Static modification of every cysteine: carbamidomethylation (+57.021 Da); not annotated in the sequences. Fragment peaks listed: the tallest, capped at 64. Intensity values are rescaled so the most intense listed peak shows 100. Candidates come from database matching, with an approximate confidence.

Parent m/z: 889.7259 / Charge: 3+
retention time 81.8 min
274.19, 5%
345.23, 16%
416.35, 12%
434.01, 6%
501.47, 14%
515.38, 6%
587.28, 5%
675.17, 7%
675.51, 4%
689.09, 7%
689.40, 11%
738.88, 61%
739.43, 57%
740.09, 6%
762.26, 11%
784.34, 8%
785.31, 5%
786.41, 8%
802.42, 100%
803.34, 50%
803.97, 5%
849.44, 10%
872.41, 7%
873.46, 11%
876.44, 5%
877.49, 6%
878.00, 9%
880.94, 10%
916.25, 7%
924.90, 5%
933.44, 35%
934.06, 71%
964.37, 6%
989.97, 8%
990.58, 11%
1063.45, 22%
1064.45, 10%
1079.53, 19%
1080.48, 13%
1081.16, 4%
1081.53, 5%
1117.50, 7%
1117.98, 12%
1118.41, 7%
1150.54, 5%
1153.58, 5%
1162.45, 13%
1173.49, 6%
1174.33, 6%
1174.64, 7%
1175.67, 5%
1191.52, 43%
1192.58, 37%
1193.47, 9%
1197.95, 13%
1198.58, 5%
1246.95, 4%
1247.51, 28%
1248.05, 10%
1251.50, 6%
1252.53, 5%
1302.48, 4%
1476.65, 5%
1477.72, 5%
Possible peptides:
1. GCTDPSAINFQPGATADDSSCVAAVR [0.99]
Modified residues: only the fixed ones; Monoisotopic mass: 2666.1701 Da; Intensity explained: 65%; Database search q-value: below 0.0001; Neutral mass: 2666.156 Da
Fragment assignments: 274.19 y2, 345.23 y3, 416.35 y4, 434.01 b4, 515.38 y5, 675.51 y6, 689.40 b7, 738.88 y15++, 762.26 y7, 784.34 b8-H2O, 785.31 b8-H2O iso1, 802.42 b8, 803.34 b8 iso1, 849.44 y8, 876.44 y17++, 916.25 b9, 933.44 y18++, 964.37 y9, 989.97 y19++, 1063.45 b10, 1064.45 b10 iso1, 1079.53 y10, 1080.48 y10 iso1, 1150.54 y11, 1162.45 b23++, 1173.49 b11-H2O, 1174.33 b11-H2O iso1, 1191.52 b11, 1192.58 b11 iso1, 1197.95 b24++, 1247.51 b25++, 1251.50 y12, 1252.53 y12 iso1, 1476.65 y15, 1477.72 y15 iso1

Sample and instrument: organism=Prymnesium parvum. The digestion used trypsin. Measured on Orbitrap Fusion (CID). Fragment masses are of low resolution, good to about 0.5 m/z.